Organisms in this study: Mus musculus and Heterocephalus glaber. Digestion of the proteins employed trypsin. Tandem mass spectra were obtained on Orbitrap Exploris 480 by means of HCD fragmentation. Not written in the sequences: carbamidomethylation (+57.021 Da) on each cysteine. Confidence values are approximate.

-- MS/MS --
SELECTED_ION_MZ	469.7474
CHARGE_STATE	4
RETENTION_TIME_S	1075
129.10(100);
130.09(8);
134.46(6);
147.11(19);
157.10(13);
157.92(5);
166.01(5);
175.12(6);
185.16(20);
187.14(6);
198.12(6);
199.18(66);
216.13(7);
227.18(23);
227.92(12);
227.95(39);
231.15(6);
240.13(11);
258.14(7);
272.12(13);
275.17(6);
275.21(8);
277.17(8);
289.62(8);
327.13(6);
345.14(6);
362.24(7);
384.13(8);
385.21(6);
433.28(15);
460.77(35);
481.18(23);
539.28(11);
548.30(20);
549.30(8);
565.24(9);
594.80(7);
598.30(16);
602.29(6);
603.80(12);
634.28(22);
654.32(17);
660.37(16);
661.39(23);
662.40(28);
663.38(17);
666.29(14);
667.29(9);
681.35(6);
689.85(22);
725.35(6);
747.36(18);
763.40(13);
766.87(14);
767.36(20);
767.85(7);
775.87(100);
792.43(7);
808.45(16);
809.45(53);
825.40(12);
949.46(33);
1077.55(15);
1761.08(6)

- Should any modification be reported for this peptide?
  No, none to report.

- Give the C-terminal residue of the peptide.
  It is lysine (K).

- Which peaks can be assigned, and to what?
  147.11 y1, 275.21 y2, 362.24 y3, 433.28 y4, 548.30 y5, 763.40 y7, 949.46 y9, 1077.55 y10, 539.28 y10²⁺, 603.80 y11²⁺, 654.32 y12²⁺, 689.85 y13²⁺, 747.36 y14²⁺, 775.87 y15²⁺, 825.40 y16²⁺, 227.18 b2, 129.10 y1-H2O, 130.09 y1-NH3, 594.80 y11-H2O²⁺, 766.87 y15-H2O²⁺, 767.36 y15-NH3²⁺, 199.18 a2, 157.10 internal VG, 198.12 internal SK-H2O, 216.13 internal SK, 240.13 internal EK-H2O, 258.14 internal EK, 272.12 internal VGD, 327.13 internal ESQ-H2O, 345.14 internal ESQ, 385.21 internal IVGD

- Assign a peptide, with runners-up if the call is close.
  IIVGDATEKGESQDASKK
Conf.: very strong, 99%
Could also be: nothing close

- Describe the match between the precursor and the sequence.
  The calculated m/z equals 469.7469; accordingly, the error equals +1.0 ppm.

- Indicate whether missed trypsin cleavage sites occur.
  Missed cleavages: 2; C-terminal to K9 and K17.

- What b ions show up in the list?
  b2.